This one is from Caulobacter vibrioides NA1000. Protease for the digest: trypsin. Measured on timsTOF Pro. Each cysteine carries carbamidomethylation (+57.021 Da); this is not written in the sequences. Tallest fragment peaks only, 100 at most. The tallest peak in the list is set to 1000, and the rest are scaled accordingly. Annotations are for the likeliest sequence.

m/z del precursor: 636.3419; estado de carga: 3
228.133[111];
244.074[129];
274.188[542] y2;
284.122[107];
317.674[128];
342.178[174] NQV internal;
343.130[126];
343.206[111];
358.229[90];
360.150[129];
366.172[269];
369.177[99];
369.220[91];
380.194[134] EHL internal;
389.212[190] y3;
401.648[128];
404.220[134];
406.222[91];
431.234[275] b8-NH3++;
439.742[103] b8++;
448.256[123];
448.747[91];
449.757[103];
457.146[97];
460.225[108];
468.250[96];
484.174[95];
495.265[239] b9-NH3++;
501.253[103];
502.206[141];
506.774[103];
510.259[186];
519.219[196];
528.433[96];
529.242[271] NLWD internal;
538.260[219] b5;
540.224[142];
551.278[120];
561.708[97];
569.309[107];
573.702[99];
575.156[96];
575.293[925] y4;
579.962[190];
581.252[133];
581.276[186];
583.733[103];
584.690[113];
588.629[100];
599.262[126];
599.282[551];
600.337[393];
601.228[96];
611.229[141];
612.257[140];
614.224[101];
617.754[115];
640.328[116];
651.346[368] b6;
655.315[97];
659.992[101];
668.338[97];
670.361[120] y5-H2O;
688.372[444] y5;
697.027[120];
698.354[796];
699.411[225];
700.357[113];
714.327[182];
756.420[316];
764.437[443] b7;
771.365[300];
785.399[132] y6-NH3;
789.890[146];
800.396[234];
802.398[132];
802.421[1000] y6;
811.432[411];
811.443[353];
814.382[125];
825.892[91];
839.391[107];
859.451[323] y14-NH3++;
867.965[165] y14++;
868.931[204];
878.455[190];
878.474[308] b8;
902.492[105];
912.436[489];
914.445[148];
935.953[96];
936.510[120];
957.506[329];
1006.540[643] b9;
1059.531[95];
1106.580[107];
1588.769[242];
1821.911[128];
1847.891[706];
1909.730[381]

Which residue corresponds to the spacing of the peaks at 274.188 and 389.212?
The gap is 115.024, which matches aspartate (D), residue mass 115.027.

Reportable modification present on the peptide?
No modifications to list.

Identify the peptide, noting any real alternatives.
ATVEHLLNQVNLWDVR
Estimated probability: 99%
Likely also present: RPDETVIFSGHWDHLGVGLPDAK [z=4] - 599.28 is b5; 600.34 is y6; 756.42 is y8; 811.43 is b7; 1847.89 is b16